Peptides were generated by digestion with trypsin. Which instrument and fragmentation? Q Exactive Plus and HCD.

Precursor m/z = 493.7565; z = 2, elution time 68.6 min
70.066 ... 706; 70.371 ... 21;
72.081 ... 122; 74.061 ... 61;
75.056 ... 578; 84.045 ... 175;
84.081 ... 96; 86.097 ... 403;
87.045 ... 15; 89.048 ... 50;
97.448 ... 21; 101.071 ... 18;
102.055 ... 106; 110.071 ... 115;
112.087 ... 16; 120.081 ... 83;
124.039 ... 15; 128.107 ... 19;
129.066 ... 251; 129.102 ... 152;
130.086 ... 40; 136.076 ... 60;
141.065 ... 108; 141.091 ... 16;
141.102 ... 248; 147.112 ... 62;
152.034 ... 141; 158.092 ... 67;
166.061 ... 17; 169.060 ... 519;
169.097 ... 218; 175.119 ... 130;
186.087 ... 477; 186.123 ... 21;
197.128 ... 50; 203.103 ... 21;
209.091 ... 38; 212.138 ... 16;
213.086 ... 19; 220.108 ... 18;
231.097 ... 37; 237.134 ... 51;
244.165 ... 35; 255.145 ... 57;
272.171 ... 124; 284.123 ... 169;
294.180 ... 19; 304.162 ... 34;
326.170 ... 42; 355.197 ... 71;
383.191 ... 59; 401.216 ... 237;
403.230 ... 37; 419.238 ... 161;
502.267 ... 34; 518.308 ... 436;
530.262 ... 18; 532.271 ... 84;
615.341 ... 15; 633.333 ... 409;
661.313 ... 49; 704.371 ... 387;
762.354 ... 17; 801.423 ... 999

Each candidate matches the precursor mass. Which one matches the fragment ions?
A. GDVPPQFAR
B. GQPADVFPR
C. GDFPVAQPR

B. Per candidate, the matched b and y ions number 1 for A, 9 for B and 2 for C.

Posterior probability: 0.99
Ions assigned:
70.066: imm P
72.081: imm V
84.045: imm Q-17
101.071: imm Q
112.087: imm R-17
120.081: imm F
141.102: int PA-28
158.092: a(2)
169.060: b(2)-17
169.097: int PA
175.119: y(1)
186.087: b(2)
255.145: a(3)
272.171: y(2)
284.123: int PAD
383.191: int PADV
401.216: y(7)^2+
419.238: y(3)
518.308: y(4)
530.262: int PADVF
633.333: y(5)
704.371: y(6)
801.423: y(7)